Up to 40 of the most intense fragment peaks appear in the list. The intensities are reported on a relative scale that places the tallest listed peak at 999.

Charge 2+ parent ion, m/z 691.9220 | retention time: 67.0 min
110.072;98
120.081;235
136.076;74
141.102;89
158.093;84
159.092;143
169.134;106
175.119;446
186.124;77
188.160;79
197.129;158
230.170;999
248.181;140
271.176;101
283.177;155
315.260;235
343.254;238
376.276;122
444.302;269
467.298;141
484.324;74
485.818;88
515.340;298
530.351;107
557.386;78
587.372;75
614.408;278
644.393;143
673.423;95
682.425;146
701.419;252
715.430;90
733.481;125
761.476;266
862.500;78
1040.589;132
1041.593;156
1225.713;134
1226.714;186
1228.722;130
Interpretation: [+229.1629]-ITAWPTPVIR
Chance of being right: 99%
Not ruled out: none found
Modified residues: a TMT 6/10/11-plex tag on the N-terminus
Calculated mass: 1381.8285 Da
Intensity explained: 55%
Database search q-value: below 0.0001
Protein match: TPR repeat-containing protein Synpcc7942_0270 (Synpcc7942_0270, P42460)
Residues: 166-175
Organism: Synechococcus elongatus
Measured neutral mass: 1381.829 Da
Peak assignments:
| m/z | ion |
|---|---|
| 158.09 | y1-NH3 |
| 159.09 | imm W |
| 175.12 | y1 |
| 230.17 | tag ion |
| 271.18 | y2-NH3 |
| 315.26 | a1 |
| 343.25 | b1 |
| 444.30 | b2 |
| 467.30 | y4-NH3 |
| 484.32 | y4 |
| 515.34 | b3 |
| 673.42 | a4 |
| 682.43 | y6 |
| 701.42 | b4 |
| 1040.59 | y9 |
| 1041.59 | y9 iso1 |

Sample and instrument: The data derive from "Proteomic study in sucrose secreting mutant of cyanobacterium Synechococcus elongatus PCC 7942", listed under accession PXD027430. Organism of origin: Synechococcus elongatus PCC 7942 = FACHB-805. Conditions of this sample: strain: PCC 7942. The peptides result from digestion with trypsin. Mass spectrometer: Q Exactive HF.